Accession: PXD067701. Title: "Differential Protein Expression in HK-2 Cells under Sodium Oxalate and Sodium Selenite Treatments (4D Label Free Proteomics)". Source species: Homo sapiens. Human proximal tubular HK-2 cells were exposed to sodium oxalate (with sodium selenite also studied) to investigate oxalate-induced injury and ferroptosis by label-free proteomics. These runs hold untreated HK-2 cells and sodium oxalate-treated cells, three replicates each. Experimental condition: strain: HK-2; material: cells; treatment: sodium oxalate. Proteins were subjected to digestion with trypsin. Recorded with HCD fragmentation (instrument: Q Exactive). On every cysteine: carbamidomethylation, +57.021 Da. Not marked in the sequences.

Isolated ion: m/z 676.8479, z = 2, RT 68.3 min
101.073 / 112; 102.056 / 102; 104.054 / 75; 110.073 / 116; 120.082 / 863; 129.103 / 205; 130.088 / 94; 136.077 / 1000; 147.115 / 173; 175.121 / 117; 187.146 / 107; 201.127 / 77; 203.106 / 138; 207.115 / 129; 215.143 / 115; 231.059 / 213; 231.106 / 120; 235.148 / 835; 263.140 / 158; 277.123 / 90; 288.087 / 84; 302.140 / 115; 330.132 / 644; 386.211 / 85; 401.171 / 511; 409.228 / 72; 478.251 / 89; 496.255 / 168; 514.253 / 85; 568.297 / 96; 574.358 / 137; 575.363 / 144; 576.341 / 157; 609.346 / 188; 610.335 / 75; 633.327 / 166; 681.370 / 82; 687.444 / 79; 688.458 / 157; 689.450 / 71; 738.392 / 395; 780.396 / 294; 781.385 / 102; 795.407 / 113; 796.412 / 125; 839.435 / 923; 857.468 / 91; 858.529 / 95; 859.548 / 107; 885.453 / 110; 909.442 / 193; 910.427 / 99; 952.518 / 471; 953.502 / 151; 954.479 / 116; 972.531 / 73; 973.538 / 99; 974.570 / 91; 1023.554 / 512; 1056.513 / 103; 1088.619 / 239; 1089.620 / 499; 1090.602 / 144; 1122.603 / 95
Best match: DDVAITELSFSR
Certainty: 0.99
Alternative assignments: -
Modified residues: none
Elemental formula: C58H93N15O22
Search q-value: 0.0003
Protein match: Prohibitin-2 (PHB2, Q99623)
Position in protein: 180-191
Species: Homo sapiens
Stretches of unproven order: F10-S11
What each peak is: 102.056: Imm-E, 120.082: Imm-F, 175.121: y1, 231.059: b2, 302.140: a3, 330.132: b3, 401.171: b4, 409.228: y3, 478.251: y4-18, 496.255: y4, 514.253: b5, 609.346: y5, 610.335: y11-18^2+, 738.392: y6, 839.435: y7, 952.518: y8, 1023.554: y9, 1122.603: y10